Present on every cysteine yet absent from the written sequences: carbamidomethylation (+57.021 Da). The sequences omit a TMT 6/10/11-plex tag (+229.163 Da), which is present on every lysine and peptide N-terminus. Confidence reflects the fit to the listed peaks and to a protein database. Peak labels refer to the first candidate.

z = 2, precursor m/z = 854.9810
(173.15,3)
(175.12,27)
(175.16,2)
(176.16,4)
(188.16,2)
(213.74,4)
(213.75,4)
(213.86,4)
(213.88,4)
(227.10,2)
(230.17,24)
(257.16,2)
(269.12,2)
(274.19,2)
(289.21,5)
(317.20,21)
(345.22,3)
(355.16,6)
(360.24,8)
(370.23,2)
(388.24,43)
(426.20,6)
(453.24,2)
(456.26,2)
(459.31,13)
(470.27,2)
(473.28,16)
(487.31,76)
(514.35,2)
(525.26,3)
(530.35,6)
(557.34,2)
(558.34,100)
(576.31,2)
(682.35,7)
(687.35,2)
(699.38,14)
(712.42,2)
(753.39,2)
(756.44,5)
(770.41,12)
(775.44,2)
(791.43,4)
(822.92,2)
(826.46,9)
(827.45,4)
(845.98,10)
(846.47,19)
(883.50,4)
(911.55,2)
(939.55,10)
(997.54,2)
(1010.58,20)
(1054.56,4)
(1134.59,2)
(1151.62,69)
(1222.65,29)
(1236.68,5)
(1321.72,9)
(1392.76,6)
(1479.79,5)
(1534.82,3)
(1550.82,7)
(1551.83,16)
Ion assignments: 175.12 -> y1; 227.10 -> int(PE); 230.17 -> tag ion; 257.16 -> y2-NH3; 269.12 -> int(PGN); 274.19 -> y2; 289.21 -> a1; 317.20 -> b1; 345.22 -> y3; 355.16 -> int(PEQ); 360.24 -> a2; 370.23 -> b2-H2O; 388.24 -> b2; 426.20 -> int(APEQ); 453.24 -> int(PGNIA); 456.26 -> y4-NH3; 459.31 -> a3; 473.28 -> y4; 487.31 -> b3; 525.26 -> int(PEQAV); 530.35 -> a4; 558.34 -> b4; 576.31 -> y11++; 682.35 -> y6-NH3; 699.38 -> y6; 712.42 -> b6; 753.39 -> y7-NH3; 770.41 -> y7; 826.46 -> b7; 845.98 -> precursor-H2O++; 846.47 -> precursor-NH3++; 883.50 -> y8; 911.55 -> a8; 939.55 -> b8; 997.54 -> y9; 1010.58 -> b9; 1054.56 -> y10; 1134.59 -> y11-NH3; 1151.62 -> y11; 1222.65 -> y12; 1236.68 -> b11; 1321.72 -> y13; 1392.76 -> y14
Sequences that fit:
1. SAVAPGNIAPEQAVR, 99%
Chemical formula: C71[13C]4H126N21[15N]O23
Precursor error: +0.2 ppm
Bonds covered: 13 of 14
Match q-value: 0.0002
Observed mass: 1707.947 Da

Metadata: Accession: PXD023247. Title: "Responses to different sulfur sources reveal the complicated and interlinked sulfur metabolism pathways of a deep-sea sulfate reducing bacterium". The sample comes from Oceanidesulfovibrio marinus. Conditions of this sample: run type: fraction series; strain: CS1; material: cells. Protease: trypsin. MS instrument: Q Exactive Plus | fragmentation: HCD.